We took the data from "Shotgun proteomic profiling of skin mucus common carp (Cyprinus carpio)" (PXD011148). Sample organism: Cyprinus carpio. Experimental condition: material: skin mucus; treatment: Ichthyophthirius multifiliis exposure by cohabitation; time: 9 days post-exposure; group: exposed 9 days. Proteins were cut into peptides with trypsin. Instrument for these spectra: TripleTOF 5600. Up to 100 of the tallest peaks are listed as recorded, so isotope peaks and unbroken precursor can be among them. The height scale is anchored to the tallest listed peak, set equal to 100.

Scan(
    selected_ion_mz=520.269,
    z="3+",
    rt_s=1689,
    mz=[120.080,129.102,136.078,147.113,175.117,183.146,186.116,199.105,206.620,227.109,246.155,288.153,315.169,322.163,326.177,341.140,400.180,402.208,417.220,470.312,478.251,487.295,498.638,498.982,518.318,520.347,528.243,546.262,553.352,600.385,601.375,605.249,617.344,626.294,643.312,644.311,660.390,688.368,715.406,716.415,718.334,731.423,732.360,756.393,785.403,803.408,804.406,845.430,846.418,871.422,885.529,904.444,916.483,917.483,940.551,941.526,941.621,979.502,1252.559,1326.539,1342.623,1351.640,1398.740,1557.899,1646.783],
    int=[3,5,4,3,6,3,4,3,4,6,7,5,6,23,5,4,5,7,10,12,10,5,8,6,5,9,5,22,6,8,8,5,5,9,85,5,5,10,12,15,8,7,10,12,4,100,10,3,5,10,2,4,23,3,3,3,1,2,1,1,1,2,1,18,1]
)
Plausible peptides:
  M(ox)TSEKLPLPADGQR, probable, 90%
Calculated mass: 1557.7821 Da; Bond coverage: 4 of 13; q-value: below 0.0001; Order not fixed by the main ion series: M1-P7, A10-Q13
Labelled peaks:
175.117 → y1
546.262 → y5
643.312 → y6
322.163 → y6(2+)
756.393 → y7
803.408 → b7
402.208 → b7(2+)
916.483 → b8
528.243 → y5-H2O
626.294 → y6-NH3
644.311 → y6 M+1
804.406 → b7 M+1
917.483 → b8 M+1